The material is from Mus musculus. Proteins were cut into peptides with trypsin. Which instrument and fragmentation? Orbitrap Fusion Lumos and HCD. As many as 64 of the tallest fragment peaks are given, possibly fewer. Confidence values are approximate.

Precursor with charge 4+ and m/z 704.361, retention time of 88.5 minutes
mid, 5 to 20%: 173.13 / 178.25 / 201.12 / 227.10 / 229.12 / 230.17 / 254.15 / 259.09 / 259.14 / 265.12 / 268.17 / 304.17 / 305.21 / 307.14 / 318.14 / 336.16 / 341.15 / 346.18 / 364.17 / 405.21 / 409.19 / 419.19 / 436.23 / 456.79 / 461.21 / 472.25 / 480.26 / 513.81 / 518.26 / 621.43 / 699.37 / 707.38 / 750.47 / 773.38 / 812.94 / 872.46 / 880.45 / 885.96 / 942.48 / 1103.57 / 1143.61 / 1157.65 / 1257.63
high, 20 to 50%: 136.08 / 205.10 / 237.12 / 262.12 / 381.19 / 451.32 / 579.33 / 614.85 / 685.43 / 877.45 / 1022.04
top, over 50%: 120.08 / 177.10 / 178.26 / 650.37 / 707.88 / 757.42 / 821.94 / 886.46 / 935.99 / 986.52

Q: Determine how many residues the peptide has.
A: Residues: 23.

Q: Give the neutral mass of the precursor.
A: 2813.415 Da, which is the difference m/z − 1.00728 multiplied by 4.

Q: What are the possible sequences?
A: GFGFVTYATVEEVDAAMNARPHK(+304.21)
Confidence: confident

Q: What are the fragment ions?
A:
120.08 → imm F
136.08 → imm Y
173.13 → int VT-CO
177.10 → a(2)+
201.12 → int VT
205.10 → b(2)+
229.12 → int VE
237.12 → int TY-CO
259.09 → int EE
262.12 → b(3)+
265.12 → int TY
304.17 → int GFV
305.21 → tag ion
318.14 → int TYA-H2O
336.16 → int TYA
381.19 → a(4)+
409.19 → b(4)+
451.32 → y(1)+
456.79 → y(5)++
513.81 → y(6)++
579.33 → y(7)++
614.85 → y(8)++
650.37 → y(9)++
685.43 → y(3)+
699.37 → y(10)-NH3++
707.88 → y(10)++
757.42 → y(11)++
812.94 → y(12)-H2O++
821.94 → y(12)++
877.45 → y(13)-H2O++
886.46 → y(13)++
935.99 → y(14)++
986.52 → y(15)++
1022.04 → y(16)++
1103.57 → y(17)++
1157.65 → y(7)+